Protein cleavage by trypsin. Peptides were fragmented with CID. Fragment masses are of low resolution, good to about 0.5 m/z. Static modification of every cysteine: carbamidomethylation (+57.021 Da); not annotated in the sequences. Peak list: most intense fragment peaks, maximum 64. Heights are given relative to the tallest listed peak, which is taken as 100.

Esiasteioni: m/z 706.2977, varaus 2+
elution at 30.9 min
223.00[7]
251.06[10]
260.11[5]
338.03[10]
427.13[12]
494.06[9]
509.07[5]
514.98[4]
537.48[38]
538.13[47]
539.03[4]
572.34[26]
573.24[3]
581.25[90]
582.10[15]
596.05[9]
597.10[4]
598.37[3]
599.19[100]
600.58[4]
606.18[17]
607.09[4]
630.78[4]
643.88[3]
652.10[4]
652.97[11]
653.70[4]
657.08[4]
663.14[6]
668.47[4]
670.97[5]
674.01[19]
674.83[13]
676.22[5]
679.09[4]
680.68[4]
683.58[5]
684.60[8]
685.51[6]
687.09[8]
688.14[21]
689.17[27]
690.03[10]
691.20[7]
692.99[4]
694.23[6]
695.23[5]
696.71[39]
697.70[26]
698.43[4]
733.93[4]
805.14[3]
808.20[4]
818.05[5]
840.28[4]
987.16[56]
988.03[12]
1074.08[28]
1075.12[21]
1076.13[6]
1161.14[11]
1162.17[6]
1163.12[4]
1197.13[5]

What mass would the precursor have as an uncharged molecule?
1410.581 Da. Working: subtract the proton mass 1.00728 from the m/z, then multiply by 2.

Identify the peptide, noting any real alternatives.
1. SYSPGDADEDDLK [95%]

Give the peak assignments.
[(581.25, "y11++"), (538.13, "y10++"), (1074.08, "y10"), (572.34, "y11-H2O++"), (1075.12, "y10 isotope"), (1161.14, "y11"), (251.06, "b2"), (338.03, "b3"), (223.00, "a2"), (1162.17, "y11 isotope"), (260.11, "y2"), (805.14, "y7")]

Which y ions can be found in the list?
y2, y7, y10 and y11.

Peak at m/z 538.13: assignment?
The ion y10++ gives the peak at m/z 538.13; it corresponds to the last 10 residues (PGDADEDDLK), charge 2+.

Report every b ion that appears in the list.
b2 and b3.

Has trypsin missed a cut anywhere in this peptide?
None.